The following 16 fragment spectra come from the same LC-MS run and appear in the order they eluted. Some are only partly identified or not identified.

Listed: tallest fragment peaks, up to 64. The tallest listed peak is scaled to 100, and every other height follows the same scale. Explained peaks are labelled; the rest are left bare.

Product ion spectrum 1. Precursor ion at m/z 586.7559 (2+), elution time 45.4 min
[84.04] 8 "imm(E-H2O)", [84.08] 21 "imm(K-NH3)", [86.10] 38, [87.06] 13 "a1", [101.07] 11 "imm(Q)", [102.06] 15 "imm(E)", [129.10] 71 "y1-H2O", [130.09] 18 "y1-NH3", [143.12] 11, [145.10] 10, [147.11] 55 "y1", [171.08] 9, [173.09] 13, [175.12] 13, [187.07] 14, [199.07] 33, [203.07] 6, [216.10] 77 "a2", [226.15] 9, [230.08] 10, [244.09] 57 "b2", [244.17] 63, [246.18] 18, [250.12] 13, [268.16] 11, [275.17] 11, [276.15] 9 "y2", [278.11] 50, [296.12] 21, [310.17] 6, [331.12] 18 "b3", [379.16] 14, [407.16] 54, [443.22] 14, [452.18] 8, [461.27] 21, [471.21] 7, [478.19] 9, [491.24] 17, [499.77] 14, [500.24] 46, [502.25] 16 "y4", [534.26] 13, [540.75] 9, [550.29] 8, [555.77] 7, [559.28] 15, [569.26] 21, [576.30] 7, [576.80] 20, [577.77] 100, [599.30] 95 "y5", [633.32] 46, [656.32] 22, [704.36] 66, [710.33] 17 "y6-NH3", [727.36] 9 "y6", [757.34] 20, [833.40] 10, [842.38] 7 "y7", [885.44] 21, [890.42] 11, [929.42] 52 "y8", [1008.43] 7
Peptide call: (+57.02)-GESDQPPEEK
Probability correct: 0.55
Alternatives: GE(+57.02)SDQPPEEK, probability 0.15
Positional isomers that this scan does not fully resolve.
Measured neutral mass: 1171.497 Da

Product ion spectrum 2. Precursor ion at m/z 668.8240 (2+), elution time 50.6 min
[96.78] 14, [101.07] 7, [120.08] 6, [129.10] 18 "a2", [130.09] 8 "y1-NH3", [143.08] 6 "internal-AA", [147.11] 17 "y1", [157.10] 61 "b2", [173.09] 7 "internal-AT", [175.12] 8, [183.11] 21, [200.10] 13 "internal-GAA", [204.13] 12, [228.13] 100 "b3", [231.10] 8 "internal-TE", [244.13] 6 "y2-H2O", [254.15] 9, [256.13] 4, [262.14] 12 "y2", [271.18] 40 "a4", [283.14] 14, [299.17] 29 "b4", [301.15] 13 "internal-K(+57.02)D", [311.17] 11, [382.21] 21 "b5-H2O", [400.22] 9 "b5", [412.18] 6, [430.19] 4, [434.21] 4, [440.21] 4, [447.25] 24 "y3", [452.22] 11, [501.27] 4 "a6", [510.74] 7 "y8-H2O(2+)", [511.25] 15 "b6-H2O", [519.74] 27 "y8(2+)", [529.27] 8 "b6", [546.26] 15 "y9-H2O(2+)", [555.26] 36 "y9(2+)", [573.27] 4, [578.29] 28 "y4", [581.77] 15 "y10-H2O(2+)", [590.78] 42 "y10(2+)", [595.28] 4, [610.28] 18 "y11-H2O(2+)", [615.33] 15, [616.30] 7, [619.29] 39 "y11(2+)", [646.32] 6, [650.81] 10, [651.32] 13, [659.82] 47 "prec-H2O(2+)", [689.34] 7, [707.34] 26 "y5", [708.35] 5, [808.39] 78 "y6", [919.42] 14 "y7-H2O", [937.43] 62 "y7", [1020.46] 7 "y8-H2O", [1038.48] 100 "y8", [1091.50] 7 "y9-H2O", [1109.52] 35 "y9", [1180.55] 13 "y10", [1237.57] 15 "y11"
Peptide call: VGAATETEMK(+57.02)DK
Probability correct: 0.75
Measured neutral mass: 1335.633 Da

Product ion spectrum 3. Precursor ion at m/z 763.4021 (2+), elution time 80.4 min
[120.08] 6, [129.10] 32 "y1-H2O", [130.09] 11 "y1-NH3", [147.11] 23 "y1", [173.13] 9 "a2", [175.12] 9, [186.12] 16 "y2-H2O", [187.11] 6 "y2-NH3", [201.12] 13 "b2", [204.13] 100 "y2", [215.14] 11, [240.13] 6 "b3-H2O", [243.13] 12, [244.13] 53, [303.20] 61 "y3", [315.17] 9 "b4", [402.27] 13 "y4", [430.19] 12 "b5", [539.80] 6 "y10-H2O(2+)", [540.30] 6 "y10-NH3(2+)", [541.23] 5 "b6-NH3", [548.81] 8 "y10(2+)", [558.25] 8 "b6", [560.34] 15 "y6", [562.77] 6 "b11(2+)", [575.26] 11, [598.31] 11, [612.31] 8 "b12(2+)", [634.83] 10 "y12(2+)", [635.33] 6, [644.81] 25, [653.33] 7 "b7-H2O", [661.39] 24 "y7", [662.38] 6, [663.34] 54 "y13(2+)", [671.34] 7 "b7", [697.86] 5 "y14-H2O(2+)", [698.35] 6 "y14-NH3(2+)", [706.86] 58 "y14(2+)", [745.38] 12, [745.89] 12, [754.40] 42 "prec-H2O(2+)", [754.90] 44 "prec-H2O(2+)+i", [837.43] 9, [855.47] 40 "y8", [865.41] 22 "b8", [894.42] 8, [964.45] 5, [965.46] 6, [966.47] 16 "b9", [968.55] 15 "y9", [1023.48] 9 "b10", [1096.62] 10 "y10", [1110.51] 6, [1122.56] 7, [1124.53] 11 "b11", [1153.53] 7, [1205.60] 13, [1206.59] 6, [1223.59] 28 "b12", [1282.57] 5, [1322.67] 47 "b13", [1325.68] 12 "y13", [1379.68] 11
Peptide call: LSGGDQLH(+57.02)TGTVVGK
Probability correct: 0.90
Calculated mass: 1524.7896 Da; Error: +0.0 ppm; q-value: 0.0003; Measured neutral mass: 1524.790 Da

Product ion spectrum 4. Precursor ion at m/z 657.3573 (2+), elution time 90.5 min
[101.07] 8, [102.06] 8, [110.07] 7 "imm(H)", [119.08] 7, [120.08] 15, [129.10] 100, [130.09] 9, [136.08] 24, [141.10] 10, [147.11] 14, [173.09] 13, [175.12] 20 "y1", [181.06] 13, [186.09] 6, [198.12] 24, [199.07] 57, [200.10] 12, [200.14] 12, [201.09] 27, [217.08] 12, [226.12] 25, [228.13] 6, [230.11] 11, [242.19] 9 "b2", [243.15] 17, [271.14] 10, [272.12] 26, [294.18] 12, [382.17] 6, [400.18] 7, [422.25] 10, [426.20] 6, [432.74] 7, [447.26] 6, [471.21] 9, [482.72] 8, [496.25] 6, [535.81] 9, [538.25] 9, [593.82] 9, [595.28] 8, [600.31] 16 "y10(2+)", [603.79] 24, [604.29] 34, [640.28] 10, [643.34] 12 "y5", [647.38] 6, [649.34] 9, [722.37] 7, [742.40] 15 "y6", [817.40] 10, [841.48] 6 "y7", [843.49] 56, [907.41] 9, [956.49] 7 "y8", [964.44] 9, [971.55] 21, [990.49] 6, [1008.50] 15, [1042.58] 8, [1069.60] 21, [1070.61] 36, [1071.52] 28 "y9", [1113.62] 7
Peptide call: IKDDVVTMVHR at M+1
Probability correct: 0.90
Calculated mass: 1311.6969 Da; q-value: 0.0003; Measured neutral mass: 1312.700 Da (M+1 peak)

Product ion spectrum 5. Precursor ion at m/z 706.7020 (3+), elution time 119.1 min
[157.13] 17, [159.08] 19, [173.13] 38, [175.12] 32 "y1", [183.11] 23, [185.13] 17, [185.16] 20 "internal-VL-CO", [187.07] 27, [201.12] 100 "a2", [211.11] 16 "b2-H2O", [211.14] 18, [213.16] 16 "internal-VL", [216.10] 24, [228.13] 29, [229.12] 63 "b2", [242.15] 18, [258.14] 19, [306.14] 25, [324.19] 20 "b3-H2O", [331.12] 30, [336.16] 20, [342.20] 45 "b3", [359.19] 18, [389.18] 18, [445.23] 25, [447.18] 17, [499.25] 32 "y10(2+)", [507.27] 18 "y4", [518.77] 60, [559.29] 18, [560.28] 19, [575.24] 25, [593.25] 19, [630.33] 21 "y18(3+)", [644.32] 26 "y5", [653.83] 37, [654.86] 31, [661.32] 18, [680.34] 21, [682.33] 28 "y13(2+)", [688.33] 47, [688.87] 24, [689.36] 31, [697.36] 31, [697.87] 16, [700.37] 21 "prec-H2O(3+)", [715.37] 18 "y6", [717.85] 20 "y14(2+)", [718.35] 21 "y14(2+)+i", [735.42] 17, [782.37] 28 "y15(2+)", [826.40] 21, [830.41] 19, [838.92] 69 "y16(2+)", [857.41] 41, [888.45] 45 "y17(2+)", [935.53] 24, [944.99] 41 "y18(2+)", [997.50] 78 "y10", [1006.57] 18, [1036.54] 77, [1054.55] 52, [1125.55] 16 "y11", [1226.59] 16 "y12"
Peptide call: EVLVLEAHTQPGGAAHGFQR at M+1
Probability correct: 0.99
Calculated mass: 2116.0814 Da; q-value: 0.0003; Measured neutral mass: 2117.084 Da (M+1 peak)

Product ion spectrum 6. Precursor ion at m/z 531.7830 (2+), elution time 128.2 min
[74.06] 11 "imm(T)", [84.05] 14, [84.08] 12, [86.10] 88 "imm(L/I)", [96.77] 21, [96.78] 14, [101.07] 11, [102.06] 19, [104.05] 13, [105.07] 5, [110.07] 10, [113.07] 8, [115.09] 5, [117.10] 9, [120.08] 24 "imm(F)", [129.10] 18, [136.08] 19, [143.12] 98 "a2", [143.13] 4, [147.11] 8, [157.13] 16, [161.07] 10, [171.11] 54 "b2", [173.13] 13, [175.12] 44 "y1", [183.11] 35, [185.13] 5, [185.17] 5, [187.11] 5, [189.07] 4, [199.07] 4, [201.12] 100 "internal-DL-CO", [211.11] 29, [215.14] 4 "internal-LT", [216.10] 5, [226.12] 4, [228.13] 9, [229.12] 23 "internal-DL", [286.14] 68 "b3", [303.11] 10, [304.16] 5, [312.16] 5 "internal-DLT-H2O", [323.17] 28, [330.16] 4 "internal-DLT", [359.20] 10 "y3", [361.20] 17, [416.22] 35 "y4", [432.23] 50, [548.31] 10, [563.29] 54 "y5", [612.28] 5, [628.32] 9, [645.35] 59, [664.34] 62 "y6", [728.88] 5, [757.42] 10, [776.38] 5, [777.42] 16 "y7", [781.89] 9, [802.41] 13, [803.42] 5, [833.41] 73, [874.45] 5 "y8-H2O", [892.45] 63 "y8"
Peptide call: AVDLTFGPSR
Probability correct: 0.99
Calculated mass: 1061.5506 Da; Error: +0.8 ppm; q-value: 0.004; Measured neutral mass: 1061.551 Da

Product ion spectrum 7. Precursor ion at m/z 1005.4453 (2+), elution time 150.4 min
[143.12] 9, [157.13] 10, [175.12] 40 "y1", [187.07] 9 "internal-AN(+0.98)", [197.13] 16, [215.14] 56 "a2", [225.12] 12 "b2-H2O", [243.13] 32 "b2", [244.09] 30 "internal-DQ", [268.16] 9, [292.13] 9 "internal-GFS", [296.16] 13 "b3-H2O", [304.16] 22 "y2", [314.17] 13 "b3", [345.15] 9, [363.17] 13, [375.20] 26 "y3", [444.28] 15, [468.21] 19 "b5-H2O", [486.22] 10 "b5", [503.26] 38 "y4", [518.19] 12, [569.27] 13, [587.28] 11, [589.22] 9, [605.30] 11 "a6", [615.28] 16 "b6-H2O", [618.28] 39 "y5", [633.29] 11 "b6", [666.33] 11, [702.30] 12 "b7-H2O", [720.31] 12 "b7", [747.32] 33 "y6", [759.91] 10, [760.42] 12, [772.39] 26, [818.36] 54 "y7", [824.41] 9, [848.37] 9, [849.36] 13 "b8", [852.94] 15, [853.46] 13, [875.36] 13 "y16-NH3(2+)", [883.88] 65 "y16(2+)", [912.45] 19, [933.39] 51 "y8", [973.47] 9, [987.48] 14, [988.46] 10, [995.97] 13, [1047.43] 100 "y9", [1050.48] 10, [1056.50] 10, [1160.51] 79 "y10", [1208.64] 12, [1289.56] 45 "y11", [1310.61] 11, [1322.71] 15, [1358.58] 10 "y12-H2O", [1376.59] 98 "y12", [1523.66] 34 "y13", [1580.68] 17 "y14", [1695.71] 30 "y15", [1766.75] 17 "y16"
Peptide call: ELAN(+0.98)GFSELNDAEDQAER at M+1
Probability correct: 0.90
Calculated mass: 2007.8658 Da; Measured neutral mass: 2008.876 Da (M+1 peak)

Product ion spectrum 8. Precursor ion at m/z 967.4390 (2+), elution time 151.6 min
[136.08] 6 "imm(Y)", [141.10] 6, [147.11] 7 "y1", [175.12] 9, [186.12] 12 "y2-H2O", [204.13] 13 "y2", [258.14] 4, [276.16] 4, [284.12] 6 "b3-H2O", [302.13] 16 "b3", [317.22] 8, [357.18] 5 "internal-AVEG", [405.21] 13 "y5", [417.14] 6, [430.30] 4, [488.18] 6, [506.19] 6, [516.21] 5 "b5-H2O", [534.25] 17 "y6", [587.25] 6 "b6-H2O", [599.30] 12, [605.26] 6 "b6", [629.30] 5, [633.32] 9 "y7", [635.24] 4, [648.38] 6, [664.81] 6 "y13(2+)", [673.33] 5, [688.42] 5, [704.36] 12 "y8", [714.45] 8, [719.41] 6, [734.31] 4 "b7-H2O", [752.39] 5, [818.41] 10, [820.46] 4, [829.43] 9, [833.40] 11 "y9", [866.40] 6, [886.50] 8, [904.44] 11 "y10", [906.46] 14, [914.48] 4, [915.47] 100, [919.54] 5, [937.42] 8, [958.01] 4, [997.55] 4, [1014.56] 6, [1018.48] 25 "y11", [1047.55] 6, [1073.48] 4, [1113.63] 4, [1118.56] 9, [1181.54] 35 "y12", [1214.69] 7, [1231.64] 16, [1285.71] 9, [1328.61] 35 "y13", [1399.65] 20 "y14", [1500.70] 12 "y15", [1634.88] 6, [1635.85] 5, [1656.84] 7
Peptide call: VSDMTAFYNAEAVEGGSGK at M+1
Probability correct: 0.99
Calculated mass: 1931.8571 Da; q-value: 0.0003; Measured neutral mass: 1932.863 Da (M+1 peak)

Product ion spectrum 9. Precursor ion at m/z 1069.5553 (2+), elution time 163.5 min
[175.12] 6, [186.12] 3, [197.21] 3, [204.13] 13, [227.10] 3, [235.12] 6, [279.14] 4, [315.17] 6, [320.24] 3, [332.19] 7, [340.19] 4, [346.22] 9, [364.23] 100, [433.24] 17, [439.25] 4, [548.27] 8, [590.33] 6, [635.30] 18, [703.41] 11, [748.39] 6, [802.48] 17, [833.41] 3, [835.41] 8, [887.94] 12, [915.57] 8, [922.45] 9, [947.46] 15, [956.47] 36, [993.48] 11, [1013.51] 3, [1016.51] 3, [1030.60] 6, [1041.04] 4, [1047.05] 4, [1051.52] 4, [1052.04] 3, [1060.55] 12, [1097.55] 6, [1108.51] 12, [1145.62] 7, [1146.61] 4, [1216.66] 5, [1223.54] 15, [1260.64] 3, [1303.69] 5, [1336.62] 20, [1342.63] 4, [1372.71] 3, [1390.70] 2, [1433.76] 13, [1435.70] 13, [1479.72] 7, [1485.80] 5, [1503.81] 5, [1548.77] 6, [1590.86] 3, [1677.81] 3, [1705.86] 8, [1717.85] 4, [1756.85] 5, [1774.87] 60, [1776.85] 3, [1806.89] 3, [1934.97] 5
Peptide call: unassigned
Measured neutral mass: 2137.096 Da

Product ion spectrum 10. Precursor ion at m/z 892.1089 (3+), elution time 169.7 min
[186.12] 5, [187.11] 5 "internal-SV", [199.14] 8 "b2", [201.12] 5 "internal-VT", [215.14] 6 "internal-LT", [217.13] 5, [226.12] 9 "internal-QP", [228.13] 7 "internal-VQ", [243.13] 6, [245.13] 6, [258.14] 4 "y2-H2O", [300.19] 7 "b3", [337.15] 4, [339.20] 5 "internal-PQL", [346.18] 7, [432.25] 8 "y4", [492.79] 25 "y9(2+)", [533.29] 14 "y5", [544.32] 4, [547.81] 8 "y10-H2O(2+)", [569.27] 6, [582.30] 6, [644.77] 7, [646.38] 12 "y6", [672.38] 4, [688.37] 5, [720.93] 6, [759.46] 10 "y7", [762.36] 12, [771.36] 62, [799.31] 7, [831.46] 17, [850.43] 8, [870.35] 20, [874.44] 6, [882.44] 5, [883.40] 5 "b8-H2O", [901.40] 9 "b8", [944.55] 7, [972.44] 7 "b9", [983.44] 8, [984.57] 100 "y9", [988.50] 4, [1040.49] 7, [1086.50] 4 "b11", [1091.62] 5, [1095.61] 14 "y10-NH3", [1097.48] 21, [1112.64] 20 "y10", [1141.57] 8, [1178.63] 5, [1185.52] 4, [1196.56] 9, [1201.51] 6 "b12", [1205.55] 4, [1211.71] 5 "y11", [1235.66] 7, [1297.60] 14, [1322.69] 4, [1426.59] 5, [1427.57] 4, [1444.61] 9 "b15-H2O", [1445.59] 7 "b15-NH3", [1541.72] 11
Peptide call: VVTWGDNEAGGDSSSVQPQLLTGVEK at M+1
Probability correct: 0.99
Calculated mass: 2672.2930 Da; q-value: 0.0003; Measured neutral mass: 2673.305 Da (M+1 peak)

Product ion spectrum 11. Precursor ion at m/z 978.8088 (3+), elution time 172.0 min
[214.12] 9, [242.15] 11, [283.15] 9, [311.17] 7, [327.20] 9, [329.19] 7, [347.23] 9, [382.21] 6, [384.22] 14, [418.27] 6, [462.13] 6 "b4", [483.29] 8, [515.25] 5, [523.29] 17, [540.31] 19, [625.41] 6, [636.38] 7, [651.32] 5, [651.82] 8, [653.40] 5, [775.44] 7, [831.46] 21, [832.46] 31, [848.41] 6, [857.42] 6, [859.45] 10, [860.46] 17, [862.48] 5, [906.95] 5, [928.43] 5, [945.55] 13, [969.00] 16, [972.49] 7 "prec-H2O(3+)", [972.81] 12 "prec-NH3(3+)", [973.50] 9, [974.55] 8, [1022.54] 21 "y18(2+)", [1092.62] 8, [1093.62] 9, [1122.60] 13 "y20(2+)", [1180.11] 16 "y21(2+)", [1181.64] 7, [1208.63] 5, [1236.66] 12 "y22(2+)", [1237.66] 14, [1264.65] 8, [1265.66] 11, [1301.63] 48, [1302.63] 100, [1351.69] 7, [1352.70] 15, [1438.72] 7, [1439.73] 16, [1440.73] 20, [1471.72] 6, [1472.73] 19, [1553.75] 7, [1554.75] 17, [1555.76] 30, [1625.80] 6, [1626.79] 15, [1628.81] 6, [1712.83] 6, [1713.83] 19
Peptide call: N(+0.98)GC(+57.02)EIDSIGAIKDNLSDEQKQELLSR at M+1
Probability correct: 0.60
Measured neutral mass: 2933.405 Da (M+1 peak)

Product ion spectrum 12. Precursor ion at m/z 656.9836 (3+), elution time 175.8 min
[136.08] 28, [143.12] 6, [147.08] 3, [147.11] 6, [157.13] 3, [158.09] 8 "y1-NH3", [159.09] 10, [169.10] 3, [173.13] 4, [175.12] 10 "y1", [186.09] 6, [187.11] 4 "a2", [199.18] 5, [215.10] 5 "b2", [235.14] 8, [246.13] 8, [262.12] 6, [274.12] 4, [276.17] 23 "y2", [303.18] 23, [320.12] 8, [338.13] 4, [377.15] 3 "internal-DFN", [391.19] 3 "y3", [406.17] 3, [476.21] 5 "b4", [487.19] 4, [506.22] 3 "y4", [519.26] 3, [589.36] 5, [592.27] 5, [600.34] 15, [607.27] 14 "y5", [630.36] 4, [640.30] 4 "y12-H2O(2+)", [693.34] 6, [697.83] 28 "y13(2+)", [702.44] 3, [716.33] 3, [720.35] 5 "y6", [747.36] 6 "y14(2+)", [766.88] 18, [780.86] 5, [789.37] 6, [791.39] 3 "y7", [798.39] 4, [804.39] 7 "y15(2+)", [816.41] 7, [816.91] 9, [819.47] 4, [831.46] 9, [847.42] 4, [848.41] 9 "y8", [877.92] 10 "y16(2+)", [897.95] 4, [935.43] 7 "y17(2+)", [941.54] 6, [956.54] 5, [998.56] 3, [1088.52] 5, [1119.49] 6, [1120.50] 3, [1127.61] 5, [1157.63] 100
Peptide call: VDFNVPLNEAGAITDDTR with a sodium ion in place of a proton (+21.982 Da); the site is not settled
Probability correct: 0.90
Measured neutral mass: 1967.929 Da

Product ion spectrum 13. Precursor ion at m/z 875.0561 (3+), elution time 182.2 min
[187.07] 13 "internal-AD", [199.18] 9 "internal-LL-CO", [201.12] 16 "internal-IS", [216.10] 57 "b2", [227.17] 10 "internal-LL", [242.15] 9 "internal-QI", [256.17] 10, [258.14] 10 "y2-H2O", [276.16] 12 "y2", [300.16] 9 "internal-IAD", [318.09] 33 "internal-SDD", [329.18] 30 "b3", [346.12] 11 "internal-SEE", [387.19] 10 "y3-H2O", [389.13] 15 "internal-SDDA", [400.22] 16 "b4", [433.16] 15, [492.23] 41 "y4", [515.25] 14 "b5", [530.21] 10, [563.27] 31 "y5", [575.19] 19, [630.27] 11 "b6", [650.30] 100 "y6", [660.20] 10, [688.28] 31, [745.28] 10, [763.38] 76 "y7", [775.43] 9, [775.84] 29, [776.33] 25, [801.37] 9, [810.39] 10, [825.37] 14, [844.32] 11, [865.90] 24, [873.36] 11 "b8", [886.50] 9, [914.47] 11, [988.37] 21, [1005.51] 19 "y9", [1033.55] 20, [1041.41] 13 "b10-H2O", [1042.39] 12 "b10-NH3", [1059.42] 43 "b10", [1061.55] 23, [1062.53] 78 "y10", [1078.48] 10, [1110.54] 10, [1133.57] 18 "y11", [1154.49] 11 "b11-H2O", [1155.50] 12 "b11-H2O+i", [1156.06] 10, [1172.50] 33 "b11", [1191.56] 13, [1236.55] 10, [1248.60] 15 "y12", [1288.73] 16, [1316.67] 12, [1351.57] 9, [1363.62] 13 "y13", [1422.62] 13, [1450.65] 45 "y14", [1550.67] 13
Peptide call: SQIADDDQDAISDDAGELLSASEEK at M+1
Probability correct: 0.99
Calculated mass: 2621.1464 Da; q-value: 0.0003; Measured neutral mass: 2622.146 Da (M+1 peak)

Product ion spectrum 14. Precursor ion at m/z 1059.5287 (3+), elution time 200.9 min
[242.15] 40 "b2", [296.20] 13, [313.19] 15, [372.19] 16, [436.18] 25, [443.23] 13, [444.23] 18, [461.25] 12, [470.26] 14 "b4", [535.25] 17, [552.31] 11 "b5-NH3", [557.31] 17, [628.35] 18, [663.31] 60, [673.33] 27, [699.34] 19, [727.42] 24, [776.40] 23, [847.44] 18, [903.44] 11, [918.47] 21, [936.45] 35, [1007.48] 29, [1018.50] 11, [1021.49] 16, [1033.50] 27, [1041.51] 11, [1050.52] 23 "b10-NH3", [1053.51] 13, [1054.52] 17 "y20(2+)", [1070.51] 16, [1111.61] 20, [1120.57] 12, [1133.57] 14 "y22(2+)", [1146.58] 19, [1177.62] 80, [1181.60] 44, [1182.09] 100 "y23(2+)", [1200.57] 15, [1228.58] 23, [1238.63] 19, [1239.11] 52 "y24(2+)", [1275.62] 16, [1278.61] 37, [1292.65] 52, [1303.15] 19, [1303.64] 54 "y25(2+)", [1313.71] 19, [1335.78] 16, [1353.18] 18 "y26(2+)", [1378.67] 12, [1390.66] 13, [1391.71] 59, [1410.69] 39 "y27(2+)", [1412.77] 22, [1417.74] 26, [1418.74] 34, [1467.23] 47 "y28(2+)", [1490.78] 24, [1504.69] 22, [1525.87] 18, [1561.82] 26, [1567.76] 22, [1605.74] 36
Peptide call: IQLDVENPSASEGILEASGEAQ(+0.98)RFPVGFGR at M+2
Probability correct: 0.75
Alternatives: IQLDVEN(+0.98)PSASEGILEASGEAQRFPVGFGR at M+2, probability 0.15
Measured neutral mass: 3175.564 Da (M+2 peak)

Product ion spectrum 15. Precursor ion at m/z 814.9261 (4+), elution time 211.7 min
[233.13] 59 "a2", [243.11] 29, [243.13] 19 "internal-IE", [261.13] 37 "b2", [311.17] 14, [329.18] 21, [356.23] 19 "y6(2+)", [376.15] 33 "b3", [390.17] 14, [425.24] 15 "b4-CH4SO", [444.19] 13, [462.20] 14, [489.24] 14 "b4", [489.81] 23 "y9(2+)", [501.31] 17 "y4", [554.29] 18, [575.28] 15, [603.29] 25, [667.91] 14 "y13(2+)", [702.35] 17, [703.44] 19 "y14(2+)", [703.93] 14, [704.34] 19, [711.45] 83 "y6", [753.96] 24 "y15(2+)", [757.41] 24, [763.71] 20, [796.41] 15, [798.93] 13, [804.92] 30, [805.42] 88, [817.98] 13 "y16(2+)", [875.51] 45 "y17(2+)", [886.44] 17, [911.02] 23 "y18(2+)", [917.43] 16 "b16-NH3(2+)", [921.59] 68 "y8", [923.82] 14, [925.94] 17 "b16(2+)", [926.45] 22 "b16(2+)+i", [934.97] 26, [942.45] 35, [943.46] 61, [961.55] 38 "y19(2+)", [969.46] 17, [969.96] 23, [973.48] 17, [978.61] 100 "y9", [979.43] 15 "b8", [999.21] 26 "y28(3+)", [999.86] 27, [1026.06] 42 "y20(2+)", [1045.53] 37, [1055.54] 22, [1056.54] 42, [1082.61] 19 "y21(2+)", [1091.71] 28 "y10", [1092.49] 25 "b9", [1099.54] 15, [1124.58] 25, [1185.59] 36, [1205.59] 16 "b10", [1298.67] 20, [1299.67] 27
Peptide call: M(+15.99)LDLSC(+57.02)DKIIETADQTAATAIGPIPLPTKR at M+1
Probability correct: 0.99
Calculated mass: 3254.6891 Da; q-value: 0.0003; Measured neutral mass: 3255.675 Da (M+1 peak)

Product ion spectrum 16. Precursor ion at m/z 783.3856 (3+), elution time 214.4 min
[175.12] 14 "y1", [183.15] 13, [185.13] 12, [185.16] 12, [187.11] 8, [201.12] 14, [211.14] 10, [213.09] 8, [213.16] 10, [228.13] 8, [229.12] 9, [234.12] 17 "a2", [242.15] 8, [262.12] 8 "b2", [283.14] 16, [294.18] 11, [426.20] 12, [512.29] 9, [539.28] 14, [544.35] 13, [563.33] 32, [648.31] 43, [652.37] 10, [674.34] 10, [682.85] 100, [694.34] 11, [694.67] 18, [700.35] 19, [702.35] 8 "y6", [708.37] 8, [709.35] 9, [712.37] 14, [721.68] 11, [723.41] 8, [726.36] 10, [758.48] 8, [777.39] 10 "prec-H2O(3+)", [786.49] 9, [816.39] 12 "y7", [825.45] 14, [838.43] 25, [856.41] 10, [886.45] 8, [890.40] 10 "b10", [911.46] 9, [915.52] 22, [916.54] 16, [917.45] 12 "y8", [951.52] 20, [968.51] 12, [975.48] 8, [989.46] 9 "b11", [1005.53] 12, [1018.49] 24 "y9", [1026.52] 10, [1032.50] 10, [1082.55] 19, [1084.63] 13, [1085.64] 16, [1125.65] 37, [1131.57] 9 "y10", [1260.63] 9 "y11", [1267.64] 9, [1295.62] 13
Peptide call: (+57.02)-GFGASDAVGAVVELTTNNQLGDR
Probability correct: 0.30
Measured neutral mass: 2347.135 Da

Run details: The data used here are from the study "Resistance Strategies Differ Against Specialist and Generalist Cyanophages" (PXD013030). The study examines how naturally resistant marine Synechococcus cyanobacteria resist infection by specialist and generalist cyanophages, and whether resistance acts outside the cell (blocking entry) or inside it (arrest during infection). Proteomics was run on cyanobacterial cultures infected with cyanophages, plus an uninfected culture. Conditions of this sample: organism: Synechococcus; treatment: cyanophage infection. The digestion used trypsin. How were the spectra acquired? On Q Exactive, using HCD.